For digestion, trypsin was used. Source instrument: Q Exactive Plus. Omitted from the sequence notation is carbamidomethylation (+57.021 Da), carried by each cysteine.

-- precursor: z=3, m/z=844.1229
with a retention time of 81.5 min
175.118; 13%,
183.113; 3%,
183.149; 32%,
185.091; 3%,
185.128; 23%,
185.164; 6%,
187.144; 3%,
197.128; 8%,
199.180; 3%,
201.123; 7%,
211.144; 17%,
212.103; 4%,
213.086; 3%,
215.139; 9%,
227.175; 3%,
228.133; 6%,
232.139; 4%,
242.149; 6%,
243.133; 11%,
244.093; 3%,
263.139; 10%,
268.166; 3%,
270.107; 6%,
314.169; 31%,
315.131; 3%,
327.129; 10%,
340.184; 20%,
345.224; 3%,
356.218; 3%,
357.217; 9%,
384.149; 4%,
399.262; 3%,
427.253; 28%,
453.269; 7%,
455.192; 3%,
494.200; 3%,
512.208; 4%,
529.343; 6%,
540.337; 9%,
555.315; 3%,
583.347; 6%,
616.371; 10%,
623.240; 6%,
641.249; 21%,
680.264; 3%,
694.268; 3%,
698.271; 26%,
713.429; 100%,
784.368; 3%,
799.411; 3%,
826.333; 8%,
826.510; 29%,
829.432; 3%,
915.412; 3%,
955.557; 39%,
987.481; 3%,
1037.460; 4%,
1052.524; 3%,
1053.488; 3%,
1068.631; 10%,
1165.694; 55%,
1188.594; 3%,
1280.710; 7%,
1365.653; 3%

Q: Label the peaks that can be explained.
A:
175.118	y1
232.139	y2
345.224	y3
529.343	y5
616.371	y6
713.429	y7
357.217	y7 2+
826.510	y8
955.557	y9
1068.631	y10
1165.694	y11
583.347	y11 2+
1280.710	y12
185.128	b2
314.169	b3
427.253	b4
540.337	b5
1365.653	b14
183.149	PI-CO internal
185.091	PS internal
199.180	LL-CO internal
211.144	PI internal
212.103	GPG internal
213.086	DP internal
215.139	IE-CO internal
227.175	LL internal
242.149	LQ internal
243.133	IE internal
244.093	DQ internal
315.131	DQA internal
327.129	PGGD internal
340.184	PIE internal
356.218	IEL internal
453.269	PIEL internal

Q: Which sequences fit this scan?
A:
* AIELLQGPGGDQADPIELPSALLGR: 99%

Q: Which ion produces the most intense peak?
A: The annotation at m/z 713.429 is y7, which stands for the last 7 residues (PSALLGR), charge 1+.

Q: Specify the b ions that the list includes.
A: b2, b3, b4, b5 and b14.

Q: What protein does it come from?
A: Uncharacterized protein (PHATRDRAFT_49015, B7G975), residues 144 to 168.

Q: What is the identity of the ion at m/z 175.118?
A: Ion y1 is the peak at m/z 175.118: the last residue (R), charge 1+.